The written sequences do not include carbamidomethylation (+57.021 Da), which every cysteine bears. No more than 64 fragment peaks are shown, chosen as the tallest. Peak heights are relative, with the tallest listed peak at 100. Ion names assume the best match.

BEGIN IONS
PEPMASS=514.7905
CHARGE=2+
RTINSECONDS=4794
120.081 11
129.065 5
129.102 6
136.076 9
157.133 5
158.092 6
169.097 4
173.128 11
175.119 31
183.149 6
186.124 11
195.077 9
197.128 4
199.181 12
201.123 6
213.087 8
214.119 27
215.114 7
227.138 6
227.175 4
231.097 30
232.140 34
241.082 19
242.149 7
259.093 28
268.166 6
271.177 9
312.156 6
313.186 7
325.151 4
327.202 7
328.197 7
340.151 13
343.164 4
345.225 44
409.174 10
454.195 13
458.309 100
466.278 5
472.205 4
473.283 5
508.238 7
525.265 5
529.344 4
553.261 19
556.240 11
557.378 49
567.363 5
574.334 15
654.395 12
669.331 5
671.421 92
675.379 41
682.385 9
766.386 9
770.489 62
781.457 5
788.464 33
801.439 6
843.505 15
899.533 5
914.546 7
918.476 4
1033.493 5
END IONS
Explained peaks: 175.119 (y1), 232.140 (y2), 345.225 (y3), 458.309 (y4), 557.378 (y5), 671.421 (y6), 770.489 (y7), 899.533 (y8), 259.093 (b2), 472.205 (b4), 158.092 (y1-NH3), 215.114 (y2-NH3), 328.197 (y3-NH3), 654.395 (y6-NH3), 241.082 (b2-H2O), 340.151 (b3-H2O), 454.195 (b4-H2O), 553.261 (b5-H2O), 231.097 (a2), 186.124 (internal-VN-CO), 199.181 (internal-LI-CO), 214.119 (internal-VN), 227.175 (internal-LI), 313.186 (internal-VNV), 325.151 (internal-EVN-H2O), 327.202 (internal-NVL), 343.164 (internal-EVN)
Proposed peptides:
- EEVNVLIGR	99%
Calculated monoisotopic mass: 1027.5662 Da | Precursor error: +0.2 ppm | Explained intensity: 67% | Bonds covered: 8 of 8 | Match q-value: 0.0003 | Cleavage: one end was not made by the enzyme | Stretches of unproven order: none

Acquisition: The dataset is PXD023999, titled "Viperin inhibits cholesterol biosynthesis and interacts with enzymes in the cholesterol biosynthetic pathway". The sample was sourced from Homo sapiens. The sample: strain: HEK293T; material: cells; genotype: 3x-FLAG-viperin overexpression; treatment: anti-FLAG pull-down; extract: anti-FLAG immunoprecipitation. Proteolysis was carried out with trypsin. MS2 spectra: HCD, acquired on Orbitrap Fusion.